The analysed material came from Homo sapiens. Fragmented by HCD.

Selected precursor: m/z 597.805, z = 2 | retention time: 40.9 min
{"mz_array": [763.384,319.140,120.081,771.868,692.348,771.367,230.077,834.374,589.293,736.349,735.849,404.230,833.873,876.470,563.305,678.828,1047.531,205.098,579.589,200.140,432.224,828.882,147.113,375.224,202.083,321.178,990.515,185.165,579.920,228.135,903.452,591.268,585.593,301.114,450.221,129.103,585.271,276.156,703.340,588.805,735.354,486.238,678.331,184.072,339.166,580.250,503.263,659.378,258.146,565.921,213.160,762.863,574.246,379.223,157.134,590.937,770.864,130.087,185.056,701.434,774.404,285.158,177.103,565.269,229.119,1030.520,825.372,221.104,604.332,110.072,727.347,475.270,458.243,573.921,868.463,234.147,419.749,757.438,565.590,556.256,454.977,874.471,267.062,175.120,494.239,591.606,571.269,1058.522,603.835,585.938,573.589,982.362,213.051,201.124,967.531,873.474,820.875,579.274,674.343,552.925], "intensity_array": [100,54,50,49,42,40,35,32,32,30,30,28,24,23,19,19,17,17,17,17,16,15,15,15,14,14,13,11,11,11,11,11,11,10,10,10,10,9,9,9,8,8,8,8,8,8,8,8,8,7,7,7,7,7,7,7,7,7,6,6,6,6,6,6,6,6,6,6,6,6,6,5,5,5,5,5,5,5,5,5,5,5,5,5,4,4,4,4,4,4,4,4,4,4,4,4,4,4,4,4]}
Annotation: [(147.11, "y1 +K"), (234.15, "y2 +S"), (321.18, "y3 +S"), (450.22, "y4 +E"), (563.31, "y5 +L"), (692.35, "y6 +E"), (763.38, "y7 +A"), (876.47, "y8 +L"), (990.52, "y9 +N"), (1047.53, "y10 +G"), (205.10, "b2 +FG"), (319.14, "b3 +N"), (432.22, "b4 +L"), (503.26, "b5 +A"), (129.10, "y1-H2O"), (130.09, "y1-NH3"), (674.34, "y6-H2O"), (486.24, "b5-NH3"), (177.10, "a2"), (404.23, "a4"), (475.27, "a5"), (588.81, "prec-H2O^2+"), (589.29, "prec-NH3^2+"), (285.16, "int GNL"), (120.08, "imm F")]
Candidate peptides:
* FGNLAELESSK 0.99
Modifications: none
Theoretical neutral mass: 1193.5928 Da
Explained intensity: 41%
Bond coverage: 10 of 10
Species: Homo sapiens
Neutral mass: 1193.595 Da
Residues the ladder does not order: none